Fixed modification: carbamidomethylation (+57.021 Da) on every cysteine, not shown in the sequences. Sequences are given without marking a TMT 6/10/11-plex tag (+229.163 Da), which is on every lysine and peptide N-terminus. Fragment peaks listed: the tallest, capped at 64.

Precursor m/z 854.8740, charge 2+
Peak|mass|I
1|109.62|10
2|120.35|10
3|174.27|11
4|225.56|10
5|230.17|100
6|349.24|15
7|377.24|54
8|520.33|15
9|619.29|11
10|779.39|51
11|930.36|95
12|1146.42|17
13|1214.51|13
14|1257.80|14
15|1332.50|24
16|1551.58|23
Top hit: FWTDGSYQCCR (90%)
PTMs: only the fixed ones
Elemental formula: C71[13C]4H106N19[15N]O22S2
Theoretical neutral mass: 1707.7337 Da
Backbone bonds with an ion: 3 of 10
Order not fixed by the main ion series: T3-D4, G5-R11
Interpreted peaks:
  230.17 intact tag
  930.36 y_7
  377.24 b_1
  779.39 b_4
  1332.50 y_10
  1146.42 y_9
  349.24 a_1

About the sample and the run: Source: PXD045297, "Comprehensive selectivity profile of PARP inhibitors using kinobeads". Species sampled: Homo sapiens. Experimental condition: material: lysate mix of HEK293, K-562, HepG2 cells and placenta; method: kinobeads pull-down, TMT labelled. The peptides result from digestion with trypsin.